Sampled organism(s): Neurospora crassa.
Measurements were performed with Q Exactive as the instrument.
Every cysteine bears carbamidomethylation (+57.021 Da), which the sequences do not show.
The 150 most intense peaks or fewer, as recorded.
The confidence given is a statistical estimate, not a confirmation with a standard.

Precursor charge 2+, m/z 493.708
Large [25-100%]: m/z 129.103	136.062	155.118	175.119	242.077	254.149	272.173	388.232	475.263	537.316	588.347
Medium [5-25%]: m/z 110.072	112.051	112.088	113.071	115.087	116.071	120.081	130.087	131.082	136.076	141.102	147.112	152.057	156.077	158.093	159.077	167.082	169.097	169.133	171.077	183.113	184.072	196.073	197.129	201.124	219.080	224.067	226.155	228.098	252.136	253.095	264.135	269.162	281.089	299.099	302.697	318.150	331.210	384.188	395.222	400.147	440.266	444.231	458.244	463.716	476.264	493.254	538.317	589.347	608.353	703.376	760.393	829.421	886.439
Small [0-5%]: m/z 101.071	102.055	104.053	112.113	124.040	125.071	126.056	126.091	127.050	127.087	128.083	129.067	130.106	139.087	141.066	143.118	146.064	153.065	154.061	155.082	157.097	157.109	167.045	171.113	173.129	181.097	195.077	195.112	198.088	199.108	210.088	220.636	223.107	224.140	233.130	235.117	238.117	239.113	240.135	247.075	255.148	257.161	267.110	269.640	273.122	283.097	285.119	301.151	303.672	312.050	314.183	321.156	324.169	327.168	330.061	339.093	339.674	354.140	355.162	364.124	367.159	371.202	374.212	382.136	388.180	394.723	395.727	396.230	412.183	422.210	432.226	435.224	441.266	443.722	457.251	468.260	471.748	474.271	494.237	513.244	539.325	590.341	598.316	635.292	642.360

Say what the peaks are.
- 112.088: immonium R-NH3
- 157.109: y1-H2O
- 158.093: y1-NH3
- 175.119: y1
- 183.113: b2-H3PO4
- 220.636: y4-H3PO4 2+
- 253.095: a2
- 254.149: b3-H3PO4
- 255.148: y2-NH3
- 269.162: y5-H3PO4 2+
- 272.173: y2
- 281.089: b2
- 318.150: y5 2+
- 364.124: int(PVS(ph))
- 440.266: y4-H3PO4
- 441.266: y4-H3PO4 isotope
- 537.316: y5-H3PO4
- 538.317: y5-H3PO4 isotope
- 539.325: y5-H3PO4 2nd isotope
- 608.353: y6-H3PO4
- 635.292: y5

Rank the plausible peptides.
S(ph)IAPVS(ph)PR [99%]

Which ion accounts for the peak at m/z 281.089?
Peak m/z 281.089 -> b2: the first 2 residues (SI), charge 1+.